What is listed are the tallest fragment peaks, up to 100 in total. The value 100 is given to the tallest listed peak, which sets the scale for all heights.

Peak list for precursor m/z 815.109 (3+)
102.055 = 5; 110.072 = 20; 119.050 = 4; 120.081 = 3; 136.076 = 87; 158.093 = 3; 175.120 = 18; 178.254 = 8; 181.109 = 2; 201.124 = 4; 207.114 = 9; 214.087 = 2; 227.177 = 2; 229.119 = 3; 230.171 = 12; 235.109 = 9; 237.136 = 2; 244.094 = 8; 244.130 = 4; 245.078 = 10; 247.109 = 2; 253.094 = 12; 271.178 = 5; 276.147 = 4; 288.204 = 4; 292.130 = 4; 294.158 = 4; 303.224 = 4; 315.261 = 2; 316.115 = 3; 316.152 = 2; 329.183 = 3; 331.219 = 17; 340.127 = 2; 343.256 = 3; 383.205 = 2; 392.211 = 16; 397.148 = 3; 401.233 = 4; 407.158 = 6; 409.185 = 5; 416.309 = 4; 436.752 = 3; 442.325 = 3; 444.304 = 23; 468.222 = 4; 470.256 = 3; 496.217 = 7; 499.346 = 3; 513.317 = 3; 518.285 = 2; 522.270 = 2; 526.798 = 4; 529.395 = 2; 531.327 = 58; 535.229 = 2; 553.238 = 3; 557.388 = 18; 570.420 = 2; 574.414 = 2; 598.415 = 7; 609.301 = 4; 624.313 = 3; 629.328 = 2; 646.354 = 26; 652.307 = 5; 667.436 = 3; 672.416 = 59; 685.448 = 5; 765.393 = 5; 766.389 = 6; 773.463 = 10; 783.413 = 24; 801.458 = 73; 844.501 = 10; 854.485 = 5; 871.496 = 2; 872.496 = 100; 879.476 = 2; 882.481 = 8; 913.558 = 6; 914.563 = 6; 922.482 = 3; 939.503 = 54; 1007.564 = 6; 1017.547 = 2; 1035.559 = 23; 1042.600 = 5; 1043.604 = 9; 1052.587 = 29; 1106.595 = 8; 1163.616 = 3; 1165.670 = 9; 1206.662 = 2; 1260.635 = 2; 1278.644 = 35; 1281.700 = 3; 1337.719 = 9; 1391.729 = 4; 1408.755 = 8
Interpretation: [TMT6plex]-TILDEAYAGDIIGVHDSGVLR
Probability: 0.99
Modifications: a TMT 6/10/11-plex tag on the N-terminus | Theoretical neutral mass: 2442.2957 Da | Backbone bonds with an ion: 18 of 20 | Protein match: Peptide chain release factor 3 (prfC, B8G1M0) | Order taken from the database: S17-V19
Interpreted peaks:
872.496  b6
136.076  imm(Y)
801.458  b5
672.416  b4
531.327  y5
939.503  y9
1278.644  b10
1052.587  y10
646.354  y6
783.413  y7
444.304  b2
1035.559  b7
110.072  imm(H)
557.388  b3
175.120  y1
331.219  b1
392.211  y7++
253.094  int. HD
230.171  cleaved tag
844.501  a6
245.078  int. DE
773.463  a5
1337.719  y13
1165.670  y11
207.114  int. AY-CO
235.109  int. AY
244.094  int. AGD
1106.595  b8
882.481  y8
1408.755  y14
1007.564  a7
766.389  y7-NH3
407.158  int. YAGD
854.485  b6-H2O
102.055  imm(E)
271.178  y2-NH3
409.185  int. GVHD
416.309  a2
244.130  int. SGV
292.130  int. YAG
201.124  int. LD-CO
294.158  int. GVH
288.204  y2
303.224  a1
1391.729  b11
526.798  y10++
922.482  y9-NH3
470.256  y9++
158.093  y1-NH3
1163.616  b9
229.119  int. LD
513.317  y5-H2O
397.148  int. HDSG
316.115  int. DEA
1260.635  b10-H2O
1017.547  b7-H2O
340.127  int. HDS
237.136  int. VH
383.205  y7-H2O++
227.177  int. IL
529.395  a3
518.285  y10-NH3++
629.328  y6-NH3

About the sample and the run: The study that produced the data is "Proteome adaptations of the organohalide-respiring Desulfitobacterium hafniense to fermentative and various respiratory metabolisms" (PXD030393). Sample from Desulfitobacterium hafniense DCB-2. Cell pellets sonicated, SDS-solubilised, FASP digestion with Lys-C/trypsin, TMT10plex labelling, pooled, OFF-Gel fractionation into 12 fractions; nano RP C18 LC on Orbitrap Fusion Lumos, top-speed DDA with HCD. Recorded for this sample: strain: DCB-2; material: cells; extract: OFF-Gel peptide fraction; fraction: 01. The protease used was trypsin. MS2 spectra: HCD, acquired on Orbitrap Fusion Lumos.